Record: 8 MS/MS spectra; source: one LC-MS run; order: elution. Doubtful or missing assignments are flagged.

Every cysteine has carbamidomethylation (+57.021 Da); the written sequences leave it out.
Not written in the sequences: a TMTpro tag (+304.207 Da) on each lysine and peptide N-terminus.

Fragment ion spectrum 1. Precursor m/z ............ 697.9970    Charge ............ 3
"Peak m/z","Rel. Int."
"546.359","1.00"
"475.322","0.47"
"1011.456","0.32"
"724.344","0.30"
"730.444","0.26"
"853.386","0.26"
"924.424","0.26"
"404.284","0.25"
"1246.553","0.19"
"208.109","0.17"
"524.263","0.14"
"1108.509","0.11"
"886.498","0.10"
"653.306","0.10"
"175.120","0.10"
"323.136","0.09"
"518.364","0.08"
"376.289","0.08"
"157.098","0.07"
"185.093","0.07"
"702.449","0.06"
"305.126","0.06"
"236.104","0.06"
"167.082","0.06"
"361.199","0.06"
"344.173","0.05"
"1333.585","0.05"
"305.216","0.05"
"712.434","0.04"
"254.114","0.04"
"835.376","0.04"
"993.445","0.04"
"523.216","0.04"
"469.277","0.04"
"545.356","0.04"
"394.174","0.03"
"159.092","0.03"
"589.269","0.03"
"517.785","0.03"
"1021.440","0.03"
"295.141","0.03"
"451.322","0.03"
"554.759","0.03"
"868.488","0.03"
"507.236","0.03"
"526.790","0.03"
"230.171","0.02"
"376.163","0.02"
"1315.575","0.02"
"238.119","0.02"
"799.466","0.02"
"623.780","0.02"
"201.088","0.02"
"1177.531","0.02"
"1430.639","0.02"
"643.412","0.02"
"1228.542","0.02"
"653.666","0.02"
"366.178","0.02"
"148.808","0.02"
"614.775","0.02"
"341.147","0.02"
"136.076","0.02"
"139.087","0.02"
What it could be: {"VAAPSSS[Phospho]PSAEAEYWR": "strong, 95%"}
Modifications: phosphorylation on S7; Chemical formula: C83[13C]7H136N21[15N]2O32P; Theoretical neutral mass: 2090.9635 Da; Precursor mass error: +2.7 ppm; Backbone bonds with an ion: 14 of 15; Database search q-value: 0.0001; Protein: Brefeldin A-inhibited guanine nucleotide-exchange protein 3 (Arfgef3, Q3UGY8); Location: 1640-1655; Precursor neutral mass: 2090.969 Da
Interpreted peaks:
y1	175.120
y2	361.199
y3	524.263
y4	653.306
y5	724.344
y6	853.386
y7	924.424
y8	1011.456
y9	1108.509
y9^2	554.759
b1	404.284
b2	475.322
b3	546.359
b4	643.412
b5	730.444
y2-NH3	344.173
y3-NH3	507.236
y6-H2O	835.376
y8-H2O	993.445
y10-H3PO4	1177.531
y10-H3PO4^2	589.269
b5-H2O	712.434
b6-H2O	799.466
b7-H3PO4	886.498
a1	376.289
a3	518.364
a5	702.449
PS-CO internal	157.098
PS-H2O internal	167.082
PS internal	185.093
AE internal	201.088
immonium Y	136.076
immonium W	159.092
whole tag	305.216

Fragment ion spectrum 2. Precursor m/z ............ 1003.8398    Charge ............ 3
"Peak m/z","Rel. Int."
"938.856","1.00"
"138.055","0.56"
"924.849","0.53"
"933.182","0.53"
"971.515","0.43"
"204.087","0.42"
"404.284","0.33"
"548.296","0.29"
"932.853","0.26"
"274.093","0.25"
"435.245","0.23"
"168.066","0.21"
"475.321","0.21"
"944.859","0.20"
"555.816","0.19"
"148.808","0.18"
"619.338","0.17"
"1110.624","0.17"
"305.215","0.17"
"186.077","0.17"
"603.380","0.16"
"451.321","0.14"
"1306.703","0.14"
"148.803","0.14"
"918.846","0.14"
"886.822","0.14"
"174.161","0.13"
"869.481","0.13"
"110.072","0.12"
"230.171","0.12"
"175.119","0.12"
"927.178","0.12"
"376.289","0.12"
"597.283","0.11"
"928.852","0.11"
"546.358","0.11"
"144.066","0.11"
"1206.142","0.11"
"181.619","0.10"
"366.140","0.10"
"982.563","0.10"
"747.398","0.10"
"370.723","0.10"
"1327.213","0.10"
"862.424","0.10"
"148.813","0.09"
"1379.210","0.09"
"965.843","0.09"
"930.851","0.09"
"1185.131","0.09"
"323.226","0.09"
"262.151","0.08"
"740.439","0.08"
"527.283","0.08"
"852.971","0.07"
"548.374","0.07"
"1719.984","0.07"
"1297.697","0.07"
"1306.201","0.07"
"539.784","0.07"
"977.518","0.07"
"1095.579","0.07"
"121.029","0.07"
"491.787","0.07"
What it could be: {"VAAGHELQPLAIVDQRPSS[Phospho]RAS[Phospho]SR": "very weak, 30%", "VAAGHELQPLAIVDQRPS[Phospho]SRAS[Phospho]SR": "very weak, 25%", "VAAGHELQPLAIVDQRPS[Phospho]S[Phospho]RASSR": "very weak, 20%"}
Precursor neutral mass: 3008.498 Da
Interpreted peaks (best match):
y1	175.119
y2	262.151
b1	404.284
b2	475.321
b3	546.358
b4	603.380
b5	740.439
b5^2	370.723
b6	869.481
b6^2	435.245
b7	982.563
b7^2	491.787
b8	1110.624
b8^2	555.816
y10-H3PO4^2	597.283
a1	376.289
immonium H	110.072
whole tag	305.215

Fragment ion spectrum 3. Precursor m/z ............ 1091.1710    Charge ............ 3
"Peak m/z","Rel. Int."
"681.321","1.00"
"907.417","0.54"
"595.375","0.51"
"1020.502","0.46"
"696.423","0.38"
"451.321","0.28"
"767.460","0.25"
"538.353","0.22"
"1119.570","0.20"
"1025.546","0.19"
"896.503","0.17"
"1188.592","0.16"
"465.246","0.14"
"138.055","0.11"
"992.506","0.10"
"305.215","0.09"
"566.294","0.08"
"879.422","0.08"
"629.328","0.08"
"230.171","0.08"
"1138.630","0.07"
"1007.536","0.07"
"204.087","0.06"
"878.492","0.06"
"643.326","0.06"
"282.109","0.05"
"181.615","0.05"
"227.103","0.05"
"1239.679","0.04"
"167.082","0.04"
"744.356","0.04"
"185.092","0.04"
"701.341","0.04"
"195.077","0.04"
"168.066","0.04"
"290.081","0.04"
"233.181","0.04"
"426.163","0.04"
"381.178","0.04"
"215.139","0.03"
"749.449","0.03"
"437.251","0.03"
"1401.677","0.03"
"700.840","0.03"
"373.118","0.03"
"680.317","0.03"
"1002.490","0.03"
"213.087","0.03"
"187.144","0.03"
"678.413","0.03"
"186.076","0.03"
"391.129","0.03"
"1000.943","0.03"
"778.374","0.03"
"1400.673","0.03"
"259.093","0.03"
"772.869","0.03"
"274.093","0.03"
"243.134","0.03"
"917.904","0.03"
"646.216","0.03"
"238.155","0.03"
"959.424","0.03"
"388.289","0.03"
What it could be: {"CTDPELVS[Phospho]PDSGCETTLEEATGSK": "very strong, 99%"}
Modifications: phosphorylation on S8; Chemical formula: C119[13C]14H218N29[15N]4O55PS2; Theoretical neutral mass: 3270.4806 Da; Precursor mass error: +3.2 ppm; Backbone bonds with an ion: 16 of 23; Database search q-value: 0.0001; Protein: Erythrocyte membrane protein band 4.1 like 1 (Epb41l1, E9PV14); Location: 1175-1198; Precursor neutral mass: 3270.491 Da
Interpreted peaks:
y1	451.321
y2	538.353
y3	595.375
y4	696.423
y5	767.460
y6	896.503
y7	1025.546
y8	1138.630
y9	1239.679
b1	465.246
b2	566.294
b3	681.321
b4	778.374
b5	907.417
b6	1020.502
b7	1119.570
y4-H2O	678.413
y5-H2O	749.449
y6-H2O	878.492
y7-H2O	1007.536
b6-H2O	1002.490
b8-H3PO4	1188.592
b10-H3PO4	1400.673
a1	437.251
a5	879.422
a6	992.506
DP-CO internal	185.092
TL-CO internal	187.144
DP internal	213.087
TL internal	215.139
PE internal	227.103
EL internal	243.134
EE internal	259.093
CE internal	290.081
CET-H2O internal	373.118
CET internal	391.129
PDSGCE internal	646.216
whole tag	305.215
b10-H3PO4 isotope	1401.677

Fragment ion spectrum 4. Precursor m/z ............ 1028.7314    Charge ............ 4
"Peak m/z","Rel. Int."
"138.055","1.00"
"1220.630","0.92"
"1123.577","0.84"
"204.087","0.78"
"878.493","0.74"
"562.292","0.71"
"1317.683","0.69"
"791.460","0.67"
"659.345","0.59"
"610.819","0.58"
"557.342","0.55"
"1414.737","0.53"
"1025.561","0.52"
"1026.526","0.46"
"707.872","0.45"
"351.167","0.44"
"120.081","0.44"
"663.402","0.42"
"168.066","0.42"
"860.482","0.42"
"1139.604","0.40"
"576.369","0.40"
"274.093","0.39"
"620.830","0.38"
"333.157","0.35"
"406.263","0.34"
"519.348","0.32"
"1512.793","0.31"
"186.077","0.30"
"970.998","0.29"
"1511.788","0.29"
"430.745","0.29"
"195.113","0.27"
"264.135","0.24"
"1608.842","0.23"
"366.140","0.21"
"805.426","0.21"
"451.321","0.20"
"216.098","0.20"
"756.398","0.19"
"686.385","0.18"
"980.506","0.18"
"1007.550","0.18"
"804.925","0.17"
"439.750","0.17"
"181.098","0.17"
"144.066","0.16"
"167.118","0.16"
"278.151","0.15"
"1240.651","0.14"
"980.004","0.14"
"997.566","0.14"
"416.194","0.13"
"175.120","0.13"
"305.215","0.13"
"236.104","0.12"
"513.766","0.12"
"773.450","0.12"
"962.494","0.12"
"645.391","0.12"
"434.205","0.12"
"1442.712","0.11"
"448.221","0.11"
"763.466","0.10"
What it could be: {"TLGSQSFNTSDSTMLT[Phospho]PPSS[Phospho]PPPPPPPNEEPATLR": "very weak, 35%", "TLGSQSFNTSDS[Phospho]TMLTPPSS[Phospho]PPPPPPPNEEPATLR": "very weak, 25%", "TLGSQSFNTSDST[Phospho]MLTPPSS[Phospho]PPPPPPPNEEPATLR": "very weak, 10%", "TLGSQSFNTSDSTMLT[Phospho]PPS[Phospho]SPPPPPPPNEEPATLR": "very weak, 10%"}
Precursor neutral mass: 4110.896 Da
Interpreted peaks (best match):
y1	175.120
y5	557.342
y6	686.385
y9	1026.526
y9^2	513.766
y10	1123.577
y10^2	562.292
y11	1220.630
y11^2	610.819
y12	1317.683
y12^2	659.345
y13	1414.737
y13^2	707.872
y14	1511.788
y14^2	756.398
y15	1608.842
y15^2	804.925
b1	406.263
b2	519.348
b3	576.369
b4	663.402
b5	791.460
b6	878.493
b7	1025.561
b8	1139.604
b9	1240.651
b11	1442.712
y19-H3PO4^2	980.004
b4-H2O	645.391
b5-H2O	773.450
b6-H2O	860.482
b7-H2O	1007.550
a5	763.466
a7	997.566
PP-CO internal	167.118
PP internal	195.113
SQ internal	216.098
immonium F	120.081
whole tag	305.215
y15^2 isotope	805.426
y19-H3PO4^2 isotope	980.506
y14 isotope	1512.793

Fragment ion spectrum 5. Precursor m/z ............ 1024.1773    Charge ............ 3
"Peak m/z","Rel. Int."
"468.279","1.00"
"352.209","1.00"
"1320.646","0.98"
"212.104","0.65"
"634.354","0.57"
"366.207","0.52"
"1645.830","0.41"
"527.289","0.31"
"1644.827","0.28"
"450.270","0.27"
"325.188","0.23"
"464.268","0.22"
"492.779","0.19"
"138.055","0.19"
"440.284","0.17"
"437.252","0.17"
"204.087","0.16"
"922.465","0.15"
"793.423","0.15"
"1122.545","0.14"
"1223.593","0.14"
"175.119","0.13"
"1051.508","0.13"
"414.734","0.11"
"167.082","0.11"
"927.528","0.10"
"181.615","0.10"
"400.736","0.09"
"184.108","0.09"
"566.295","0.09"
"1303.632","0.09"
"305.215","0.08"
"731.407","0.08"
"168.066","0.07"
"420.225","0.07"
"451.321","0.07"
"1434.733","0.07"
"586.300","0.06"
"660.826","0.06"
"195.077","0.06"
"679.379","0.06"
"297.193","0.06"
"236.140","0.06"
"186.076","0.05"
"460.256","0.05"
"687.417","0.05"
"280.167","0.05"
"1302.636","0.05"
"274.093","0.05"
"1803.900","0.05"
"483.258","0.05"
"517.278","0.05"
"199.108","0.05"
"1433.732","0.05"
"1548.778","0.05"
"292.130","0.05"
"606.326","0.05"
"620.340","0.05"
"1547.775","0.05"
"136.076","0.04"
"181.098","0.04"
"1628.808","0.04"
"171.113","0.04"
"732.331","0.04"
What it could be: {"YPS[Phospho]PPVGSVSAPNLPTAEENLEYVR": "very strong, 99%"}
Modifications: phosphorylation on S3; Chemical formula: C128[13C]7H210N31[15N]2O46P; Theoretical neutral mass: 3069.5021 Da; Precursor mass error: +2.6 ppm; Backbone bonds with an ion: 15 of 24; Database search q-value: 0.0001; Protein: Crk-like protein (Crkl, P47941); Location: 105-129; Precursor neutral mass: 3069.510 Da
Interpreted peaks:
y1	175.119
y3	437.252
y4	566.295
y5	679.379
y6	793.423
y7	922.465
y8	1051.508
y9	1122.545
y10	1223.593
y11	1320.646
y11^2	660.826
y12	1433.732
y13	1547.775
y14	1644.827
b1	468.279
b3	732.331
y3-NH3	420.225
y11-H2O	1302.636
b3-H3PO4	634.354
b4-H3PO4	731.407
b6-H3PO4	927.528
a1	440.284
PT-CO internal	171.113
PT-H2O internal	181.098
PN-CO internal	184.108
PT internal	199.108
PN internal	212.104
PNL internal	325.188
immonium Y	136.076
whole tag	305.215
y12 isotope	1434.733
y13 isotope	1548.778
y14 isotope	1645.830

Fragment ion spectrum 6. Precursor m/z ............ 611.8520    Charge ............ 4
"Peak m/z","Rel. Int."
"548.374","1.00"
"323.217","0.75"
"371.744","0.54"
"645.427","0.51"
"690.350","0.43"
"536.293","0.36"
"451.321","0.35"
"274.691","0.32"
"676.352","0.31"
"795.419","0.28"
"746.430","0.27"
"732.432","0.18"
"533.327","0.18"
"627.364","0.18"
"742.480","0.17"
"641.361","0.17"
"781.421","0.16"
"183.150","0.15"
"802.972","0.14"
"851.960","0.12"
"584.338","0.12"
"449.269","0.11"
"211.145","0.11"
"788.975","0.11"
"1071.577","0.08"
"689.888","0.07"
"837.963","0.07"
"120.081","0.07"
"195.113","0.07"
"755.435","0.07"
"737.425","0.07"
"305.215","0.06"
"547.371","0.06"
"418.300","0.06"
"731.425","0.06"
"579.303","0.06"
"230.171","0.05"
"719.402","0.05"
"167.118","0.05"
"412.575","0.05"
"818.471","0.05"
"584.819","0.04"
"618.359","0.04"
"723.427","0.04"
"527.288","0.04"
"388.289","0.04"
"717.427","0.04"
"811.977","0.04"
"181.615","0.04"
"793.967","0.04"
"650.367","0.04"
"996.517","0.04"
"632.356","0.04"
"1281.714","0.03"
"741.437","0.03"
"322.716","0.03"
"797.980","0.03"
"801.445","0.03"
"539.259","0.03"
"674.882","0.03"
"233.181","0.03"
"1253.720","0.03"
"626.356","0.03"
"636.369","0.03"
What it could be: {"LDERPSS[Phospho]PIPLLPPPK": "moderate, 75%", "LDERPS[Phospho]SPIPLLPPPK": "very weak, 20%"}
Precursor neutral mass: 2443.379 Da
Interpreted peaks (best match):
y1	451.321
y2	548.374
y2^2	274.691
y3	645.427
y3^2	323.217
y4	742.480
y4^2	371.744
b1	418.300
b2	533.327
b4	818.471
b9^2	690.350
b11^2	795.419
b12^2	851.960
b4-NH3	801.445
b7-H3PO4	1071.577
b7-H3PO4^2	536.293
b8-H3PO4^2	584.819
b9-H3PO4	1281.714
b9-H3PO4^2	641.361
b10-H3PO4^2	689.888
b11-H3PO4^2	746.430
b12-H3PO4^2	802.972
PP-CO internal	167.118
PI-CO internal	183.150
PP internal	195.113
PI internal	211.145
whole tag	305.215

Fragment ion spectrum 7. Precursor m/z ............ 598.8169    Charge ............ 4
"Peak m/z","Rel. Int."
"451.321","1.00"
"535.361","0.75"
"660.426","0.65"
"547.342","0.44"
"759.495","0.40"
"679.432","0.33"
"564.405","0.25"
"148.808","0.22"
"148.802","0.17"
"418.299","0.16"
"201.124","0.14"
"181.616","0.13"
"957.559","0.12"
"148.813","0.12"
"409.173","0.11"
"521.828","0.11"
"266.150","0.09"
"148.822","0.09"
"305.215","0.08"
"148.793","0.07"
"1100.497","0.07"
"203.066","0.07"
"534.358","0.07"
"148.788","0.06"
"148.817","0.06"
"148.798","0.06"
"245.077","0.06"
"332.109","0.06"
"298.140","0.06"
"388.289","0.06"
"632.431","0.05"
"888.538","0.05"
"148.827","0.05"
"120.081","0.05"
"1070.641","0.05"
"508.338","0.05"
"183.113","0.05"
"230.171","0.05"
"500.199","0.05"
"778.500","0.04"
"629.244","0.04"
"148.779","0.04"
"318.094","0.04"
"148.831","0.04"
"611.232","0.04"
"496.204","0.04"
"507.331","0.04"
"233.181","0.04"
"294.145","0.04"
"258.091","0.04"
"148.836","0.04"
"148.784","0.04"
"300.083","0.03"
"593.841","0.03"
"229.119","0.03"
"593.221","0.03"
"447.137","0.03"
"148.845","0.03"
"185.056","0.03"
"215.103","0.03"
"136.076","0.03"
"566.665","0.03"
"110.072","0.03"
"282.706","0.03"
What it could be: {"LELVES[Phospho]LDSDEVDLK": "moderate, 75%", "LELVESLDS[Phospho]DEVDLK": "very weak, 20%"}
Protein: Neuron navigator 1 (Nav1, Q8CH77); Location: 375-389; Precursor neutral mass: 2391.238 Da
Interpreted peaks (best match):
y1	451.321
y2	564.405
y2^2	282.706
y3	679.432
y4	778.500
b1	418.299
b2	547.342
b3	660.426
b4	759.495
b5	888.538
b6-H3PO4	957.559
b7-H3PO4	1070.641
a3	632.431
DS-H2O internal	185.056
VE-CO internal	201.124
DS internal	203.066
VD internal	215.103
VE internal	229.119
DE internal	245.077
DSD-H2O internal	300.083
DSD internal	318.094
SDE internal	332.109
DSDE internal	447.137
whole tag	305.215

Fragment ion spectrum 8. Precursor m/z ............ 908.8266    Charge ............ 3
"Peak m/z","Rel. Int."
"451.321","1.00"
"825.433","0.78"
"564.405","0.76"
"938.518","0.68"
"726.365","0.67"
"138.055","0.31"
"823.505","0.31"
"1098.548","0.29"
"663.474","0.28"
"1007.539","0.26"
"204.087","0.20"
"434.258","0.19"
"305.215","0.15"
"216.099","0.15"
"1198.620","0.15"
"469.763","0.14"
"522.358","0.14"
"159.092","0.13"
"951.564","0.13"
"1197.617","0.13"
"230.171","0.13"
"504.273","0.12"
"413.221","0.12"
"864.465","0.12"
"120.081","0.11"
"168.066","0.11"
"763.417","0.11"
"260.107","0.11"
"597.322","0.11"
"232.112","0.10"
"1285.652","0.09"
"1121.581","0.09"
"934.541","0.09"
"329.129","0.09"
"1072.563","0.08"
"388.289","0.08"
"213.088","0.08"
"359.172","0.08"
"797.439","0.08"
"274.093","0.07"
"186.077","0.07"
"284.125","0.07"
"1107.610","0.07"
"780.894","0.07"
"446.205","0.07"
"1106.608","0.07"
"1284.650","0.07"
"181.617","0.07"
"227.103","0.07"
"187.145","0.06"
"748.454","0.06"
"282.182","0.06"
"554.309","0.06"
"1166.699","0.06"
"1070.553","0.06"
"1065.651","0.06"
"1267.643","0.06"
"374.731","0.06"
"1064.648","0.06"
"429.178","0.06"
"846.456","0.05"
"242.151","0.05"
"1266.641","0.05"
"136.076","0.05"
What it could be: {"EYEVLCVSQFTLQCVLK": "very strong, 99%"}
Modifications: only the fixed ones; Chemical formula: C110[13C]14H200N24[15N]4O35S2; Theoretical neutral mass: 2723.4523 Da; Precursor mass error: +2.1 ppm; Backbone bonds with an ion: 14 of 16; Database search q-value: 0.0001; Protein: D-aminoacyl-tRNA deacylase 1 (Dtd1, Q9DD18); Location: 71-87; Precursor neutral mass: 2723.458 Da
Interpreted peaks:
y1	451.321
y2	564.405
y3	663.474
y4	823.505
y5	951.564
y6	1064.648
b1	434.258
b2	597.322
b3	726.365
b4	825.433
b5	938.518
b6	1098.548
b7	1197.617
b8	1284.650
y5-NH3	934.541
b8-H2O	1266.641
a4	797.439
a6	1070.553
SQ internal	216.099
CV-CO internal	232.112
LQ internal	242.151
CV internal	260.107
immonium F	120.081
immonium Y	136.076
whole tag	305.215
y6 isotope	1065.651
b7 isotope	1198.620
b8-H2O isotope	1267.643
b8 isotope	1285.652

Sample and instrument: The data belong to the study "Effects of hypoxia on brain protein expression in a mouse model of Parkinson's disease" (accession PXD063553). Sample: Mus musculus. Sample conditions: strain: C57BL/6J; material: substantia nigra; extract: phosphopeptide enrichment (Fe-NTA); method: TMTpro multiplex, Orbitrap LC-MS/MS; mixed conditions: alpha-synuclein monomer or preformed fibril injection, normoxia (21% oxygen) or hypoxia (11% oxygen). Digestion of the proteins employed trypsin. Acquired with HCD fragmentation.